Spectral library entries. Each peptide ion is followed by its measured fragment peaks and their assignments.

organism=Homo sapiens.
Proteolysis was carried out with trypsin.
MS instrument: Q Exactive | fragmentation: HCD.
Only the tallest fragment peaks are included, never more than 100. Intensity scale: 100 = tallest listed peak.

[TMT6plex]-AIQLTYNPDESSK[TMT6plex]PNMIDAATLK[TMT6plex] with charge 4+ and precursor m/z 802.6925
(136.076 56) <immonium Y>
(167.082 5)
(176.160 4)
(184.108 4) <int(NP-CO)>
(185.092 5) <int(PD-CO)>
(187.072 4) <int(DA)>
(187.144 6)
(188.160 4)
(197.129 5)
(212.103 29) <int(NP)>
(213.087 20) <int(PD)>
(230.170 90) <intact tag>
(233.092 4)
(237.123 8)
(248.181 6)
(271.679 10)
(273.213 8) <a1>
(278.114 12) <int(YN)>
(301.208 28) <b1>
(313.244 9)
(342.130 13) <int(PDE)>
(343.145 19) <int(PNM)>
(361.226 4)
(369.740 17)
(375.273 4)
(376.276 100) <y1>
(378.745 12)
(386.297 9) <a2>
(411.151 4)
(414.292 45) <b2>
(427.287 4) <int(SK[TMT6plex]-H2O)>
(428.227 7)
(429.163 4) <int(PDES)>
(431.318 8)
(437.230 3)
(437.274 4)
(445.298 7) <int(SK[TMT6plex])>
(456.228 5) <int(PNMI)>
(489.361 53) <y2>
(514.357 7) <a3>
(532.330 6) <int(SSK[TMT6plex])>
(542.351 96) <b3>
(570.300 5)
(571.255 10) <int(PNMID)>
(572.399 4) <y3-H2O>
(590.409 67) <y3>
(608.299 5)
(614.826 8)
(627.440 8) <a4>
(643.362 6) <y10-NH3++>
(643.434 5) <y4-H2O>
(655.435 62) <b4>
(661.374 7) <int(ESSK[TMT6plex])>
(661.446 30) <y4>
(712.451 9)
(714.472 8) <y5-H2O>
(728.487 6) <a5>
(732.483 28) <y5>
(738.473 45) <b5-H2O>
(756.483 67) <b5>
(776.402 4)
(829.503 6) <y6-H2O>
(830.500 7) <y11++>
(845.458 7)
(847.511 35) <y6>
(855.442 8)
(873.454 21) <int(PDESSK[TMT6plex])>
(874.014 5) <y12++>
(891.553 6) <a6>
(901.536 15) <b6-H2O>
(917.532 7) <y13++>
(919.547 23) <b6>
(931.017 4)
(939.525 8)
(944.513 4) <b13-H2O++>
(945.013 7) <b13-NH3++>
(953.522 15) <b13++>
(960.594 7) <y7>
(973.044 4) <y14-H2O++>
(973.548 5) <y14-NH3++>
(982.052 7) <y14++>
(987.499 3)
(988.574 5)
(1005.596 7) <a7>
(1015.550 4)
(1016.560 5) <b7-NH3>
(1033.589 39) <b7>
(1059.073 4) <b15++>
(1079.589 5)
(1084.553 5)
(1088.093 11) <y16++>
(1102.580 6)
(1124.586 4) <b16++>
(1215.592 4)
(1231.623 4)
(1245.672 4) <b9>
(1284.728 4) <y10-H2O>
(1302.735 12) <y10>
(1443.700 8)
(1565.794 4)
Probability correct: 99%

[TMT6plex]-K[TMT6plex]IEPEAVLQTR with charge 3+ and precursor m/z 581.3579
(120.081 3)
(136.076 6)
(158.092 8) <y1-NH3>
(171.112 2)
(173.150 8)
(175.119 31) <y1>
(176.160 7)
(188.160 8)
(199.108 3)
(227.103 9)
(230.170 100) <intact tag>
(242.150 3)
(247.197 9)
(248.180 13)
(259.140 6) <y2-NH3>
(276.167 2) <y2>
(280.220 32)
(294.218 30) <b1++>
(298.140 13) <int(PEA)>
(315.259 8)
(336.762 33)
(343.254 12)
(350.268 3)
(350.760 19) <b2++>
(365.240 2)
(369.213 6)
(370.172 2)
(376.276 23)
(387.199 3) <y3-NH3>
(393.286 6)
(397.209 7) <int(PEAV)>
(401.284 50)
(404.227 5) <y3>
(409.173 3)
(415.281 71) <b3++>
(429.302 7)
(430.307 10)
(463.808 8) <b4++>
(473.328 4)
(489.302 2)
(489.361 2)
(500.283 3) <y4-NH3>
(504.334 9)
(510.293 2) <int(PEAVL)>
(514.331 12)
(517.308 13) <y4>
(528.329 31) <b5++>
(543.386 5)
(545.314 23)
(546.394 3)
(549.850 10)
(563.847 55) <b6++>
(566.681 3)
(575.353 8) <precursor-H2O+++>
(575.687 11) <precursor-NH3+++>
(587.430 10) <b1>
(599.387 3)
(599.878 2)
(605.854 2)
(613.381 39) <b7++>
(616.376 9) <y5>
(617.420 17)
(636.341 2)
(644.436 5)
(670.427 3)
(671.431 7)
(672.430 13)
(675.436 7)
(687.417 24) <y6>
(732.447 3)
(756.951 8)
(783.962 2)
(784.454 3)
(784.966 2)
(786.452 7)
(792.469 17)
(792.971 50)
(793.470 54)
(800.470 2)
(801.560 3) <a3>
(804.463 2)
(807.463 3)
(816.455 9) <y7>
(819.477 11)
(829.555 12) <b3>
(895.502 3) <y8-H2O>
(901.547 2)
(913.511 68) <y8>
(932.567 3)
(1003.597 12)
(1004.598 30)
(1007.612 14)
(1042.552 15) <y9>
(1155.638 9) <y10>
(1156.639 11) <y10 isotope>
(1355.773 3)
(1425.810 7)
(1427.807 13)
(1433.819 6)
(1453.810 2)
Probability correct: 99%